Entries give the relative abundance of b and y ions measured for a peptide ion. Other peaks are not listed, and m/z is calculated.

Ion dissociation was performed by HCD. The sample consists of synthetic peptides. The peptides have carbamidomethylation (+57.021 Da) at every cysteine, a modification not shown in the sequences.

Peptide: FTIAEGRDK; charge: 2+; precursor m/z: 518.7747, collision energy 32
147.113 4 y1
249.123 40 b2
262.140 1 y2
302.656 1 y5(2+)
338.175 7 y6(2+)
362.207 3 b3
394.717 31 y7(2+)
433.245 2 b4
445.241 19 y8(2+)
475.262 26 y4
604.305 36 y5
675.342 100 y6
775.410 2 b7
788.426 66 y7
889.474 14 y8

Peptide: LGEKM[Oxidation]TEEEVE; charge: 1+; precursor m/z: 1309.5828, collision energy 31
300.155 20 b3
428.250 64 b4
575.286 72 b5
676.333 47 b6
735.304 15 y6
805.376 77 b7
934.419 64 b8
1010.435 28 y8
1063.461 100 b9
1162.530 77 b10

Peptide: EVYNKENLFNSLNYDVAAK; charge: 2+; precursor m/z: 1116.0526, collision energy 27
147.113 30 y1
218.150 28 y2
229.118 18 b2
289.187 86 y3
388.255 82 y4
503.282 40 y5
666.346 20 y6
763.362 48 b6
780.389 43 y7
863.444 23 y15(2+)
877.405 27 b7
920.465 31 y16(2+)
980.505 43 y9
990.489 47 b8
1001.997 64 y17(2+)
1094.548 100 y10
1137.557 27 b9
1241.616 84 y11
1354.700 40 y12
1468.743 50 y13
1597.786 65 y14
1725.881 23 y15
1843.850 24 b15

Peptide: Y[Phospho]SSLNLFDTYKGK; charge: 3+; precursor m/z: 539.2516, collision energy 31
147.113 20 y1
204.134 37 y2
298.674 3 y5(2+)
331.069 31 b2
332.229 18 y3
356.187 7 y6(2+)
418.101 19 b3
429.721 12 y7(2+)
486.263 14 y8(2+)
495.293 17 y4
543.285 42 y9(2+)
596.340 35 y5
599.827 24 y10(2+)
643.343 38 y11(2+)
645.228 9 b5
686.859 38 y12(2+)
711.367 75 y6
758.312 8 b6
858.436 100 y7
971.520 35 y8
1085.563 38 y9

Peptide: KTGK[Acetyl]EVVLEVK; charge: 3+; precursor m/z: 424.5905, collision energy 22
147.113 5 y1
229.142 4 b4(2+)
230.150 2 b2
244.658 8 y4(2+)
246.181 20 y2
293.663 27 b5(2+)
294.192 17 y5(2+)
343.198 21 b6(2+)
343.726 4 y6(2+)
375.224 14 y3
392.732 6 b7(2+)
457.277 20 b4
488.308 100 y4
563.329 2 b10(2+)
586.320 76 b5
587.376 97 y5
685.388 63 b6
784.456 10 b7
815.487 5 y7

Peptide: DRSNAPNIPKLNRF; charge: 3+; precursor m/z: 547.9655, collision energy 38
166.086 2 y1
272.135 2 b2
272.627 4 b5(2+)
321.154 6 b6(2+)
322.187 2 y2
339.208 4 y5(2+)
378.175 7 b7(2+)
387.735 24 y6(2+)
434.717 1 b8(2+)
436.230 7 y3
473.210 11 b4
544.247 62 b5
549.314 31 y4
549.825 1 y9(2+)
641.300 2 b6
677.409 23 y5
755.343 85 b7
774.462 100 y6
868.427 6 b8
887.546 2 y7
1001.589 2 y8

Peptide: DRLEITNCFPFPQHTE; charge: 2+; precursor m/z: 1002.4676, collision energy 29
148.060 2 y1
249.108 2 y2
386.167 14 y3
514.262 2 b4
611.278 20 y5
627.346 2 b5
728.394 2 b6
758.347 2 y6
842.437 1 b7
855.400 8 y7
878.417 8 b14(2+)
928.941 9 b15(2+)
944.954 3 y15(2+)
1002.468 100 y8
1149.536 11 b9
1393.657 10 b11

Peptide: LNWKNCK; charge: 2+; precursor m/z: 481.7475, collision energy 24
147.113 5 y1
228.134 50 b2
307.143 9 y2
368.184 27 y5(2+)
414.214 9 b3
421.186 27 y3
425.205 86 y6(2+)
549.281 32 y4
735.361 100 y5
849.404 23 y6

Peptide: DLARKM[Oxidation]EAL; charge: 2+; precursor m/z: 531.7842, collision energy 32
132.102 53 y1
203.139 53 y2
229.118 77 b2
300.155 7 b3
332.182 10 y3
366.197 17 b6(2+)
417.729 53 y7(2+)
430.718 50 b7(2+)
456.257 33 b4
466.237 93 b8(2+)
474.271 100 y8(2+)
584.352 67 b5
731.387 30 b6
763.413 17 y6
834.450 60 y7
860.429 27 b7
931.467 10 b8

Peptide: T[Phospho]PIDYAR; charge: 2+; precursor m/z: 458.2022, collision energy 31
175.119 11 y1
246.156 4 y2
367.695 24 y6(2+)
409.219 100 y3
524.246 76 y4
637.330 54 y5
734.383 59 y6

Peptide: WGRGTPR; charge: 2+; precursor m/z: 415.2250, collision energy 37
175.119 100 y1
272.172 43 y2
293.675 13 y5(2+)
322.185 31 y6(2+)
328.169 7 b6(2+)
373.219 13 y3
400.209 16 b3
430.241 82 y4
457.231 7 b4
558.278 44 b5
655.331 7 b6

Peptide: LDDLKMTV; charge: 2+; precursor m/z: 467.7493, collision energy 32
118.086 51 y1
219.134 39 y2
229.118 100 b2
344.145 97 b3
350.174 12 y3
409.210 3 b7(2+)
457.229 12 b4
478.269 81 y4
591.353 42 y5
706.380 57 y6
716.365 21 b6
817.412 12 b7
821.407 76 y7

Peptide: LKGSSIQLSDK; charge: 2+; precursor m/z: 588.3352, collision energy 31
147.113 7 y1
242.186 15 b2
262.140 2 y2
299.208 2 b3
349.172 7 y3
462.256 6 y4
531.793 48 y10(2+)
590.314 5 y5
703.398 3 y6
714.414 3 b7
790.430 6 y7
827.499 2 b8
877.463 8 y8
934.484 100 y9
1029.557 2 b10
1062.579 4 y10

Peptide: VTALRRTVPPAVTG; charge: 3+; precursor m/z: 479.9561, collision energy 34
177.087 39 y2
201.123 5 b2
399.751 2 b7(2+)
449.285 15 b8(2+)
497.811 4 b9(2+)
546.338 11 b10(2+)
581.856 100 b11(2+)
631.391 37 b12(2+)
669.896 2 y13(2+)
1162.705 2 b11